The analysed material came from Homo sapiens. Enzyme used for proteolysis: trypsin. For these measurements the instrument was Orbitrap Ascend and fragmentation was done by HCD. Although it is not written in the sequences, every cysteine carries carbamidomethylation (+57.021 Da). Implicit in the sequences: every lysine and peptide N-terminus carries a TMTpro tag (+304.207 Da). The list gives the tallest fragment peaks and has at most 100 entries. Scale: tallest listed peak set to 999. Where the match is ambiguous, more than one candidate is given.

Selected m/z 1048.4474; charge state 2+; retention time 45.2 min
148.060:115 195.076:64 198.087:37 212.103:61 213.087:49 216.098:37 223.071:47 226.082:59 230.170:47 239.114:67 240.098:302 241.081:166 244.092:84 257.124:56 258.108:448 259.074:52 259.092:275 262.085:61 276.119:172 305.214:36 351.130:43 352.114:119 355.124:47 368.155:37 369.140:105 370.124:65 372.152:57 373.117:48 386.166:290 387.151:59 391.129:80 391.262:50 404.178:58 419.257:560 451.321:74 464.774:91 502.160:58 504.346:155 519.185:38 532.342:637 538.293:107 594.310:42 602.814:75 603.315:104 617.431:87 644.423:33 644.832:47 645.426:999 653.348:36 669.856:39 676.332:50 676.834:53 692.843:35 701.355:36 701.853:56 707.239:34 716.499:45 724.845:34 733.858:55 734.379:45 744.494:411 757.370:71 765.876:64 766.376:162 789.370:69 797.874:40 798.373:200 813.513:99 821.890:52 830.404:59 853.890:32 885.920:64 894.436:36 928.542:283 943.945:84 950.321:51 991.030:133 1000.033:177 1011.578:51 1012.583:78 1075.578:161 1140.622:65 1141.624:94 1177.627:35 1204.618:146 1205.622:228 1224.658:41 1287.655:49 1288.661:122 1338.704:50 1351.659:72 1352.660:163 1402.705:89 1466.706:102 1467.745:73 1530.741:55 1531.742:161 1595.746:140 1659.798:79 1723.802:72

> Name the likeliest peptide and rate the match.
NILVS(ph)DM(ox)EM(ox)NEQQE [near certain]

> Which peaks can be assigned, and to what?
148.060	y1
216.098	internal NE-CO
226.082	internal NE-H2O
244.092	internal NE
257.124	internal QQ
258.108	y2-H2O
259.092	y2-NH3
262.085	internal M(ox)N
276.119	y2
305.214	tag ion
372.152	internal NEQ
373.117	internal EM(ox)N-H2O
386.166	y3-H2O
387.151	y3-NH3
391.129	internal EM(ox)N
391.262	a1
404.178	y3
419.257	b1
504.346	a2
519.185	internal M(ox)NEQ
532.342	b2
617.431	a3
645.426	b3
716.499	a4
744.494	b4
813.513	b5-H3PO4
928.542	b6-H3PO4
1075.578	b7-H3PO4
1204.618	b8-H3PO4
1351.659	b9-H3PO4

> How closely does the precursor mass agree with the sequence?
Since the calculated m/z is 1048.4478, the error works out to -0.4 ppm.

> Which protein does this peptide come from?
C-type mannose receptor 2 (MRC2, Q9UBG0), residues 1466 to 1479.

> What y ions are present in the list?
y1, y2 and y3.

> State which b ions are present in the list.
b1, b2, b3 and b4.